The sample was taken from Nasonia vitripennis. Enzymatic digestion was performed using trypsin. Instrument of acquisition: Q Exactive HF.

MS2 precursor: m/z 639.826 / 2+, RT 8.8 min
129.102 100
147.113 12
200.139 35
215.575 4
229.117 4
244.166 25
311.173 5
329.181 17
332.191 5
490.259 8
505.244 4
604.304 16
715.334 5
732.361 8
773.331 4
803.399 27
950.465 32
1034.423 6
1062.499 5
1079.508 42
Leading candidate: AKEFAQNSAGQK
Reliability: very high
Runners-up: none found
Mods: none; Elemental formula: C54H87N17O19; Calculated monoisotopic mass: 1277.6364 Da; Cleavages seen: 8 of 11; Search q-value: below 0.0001; Precursor neutral mass: 1277.637 Da
Annotated peaks: y1-H2O+ 129.102; y1+ 147.113; b2+ 200.139; b3-H2O+ 311.173; b3+ 329.181; y3+ 332.191; y5+ 490.259; y6+ 604.304; y7-NH3+ 715.334; y7+ 732.361; y8+ 803.399; y9+ 950.465; y10+ 1079.508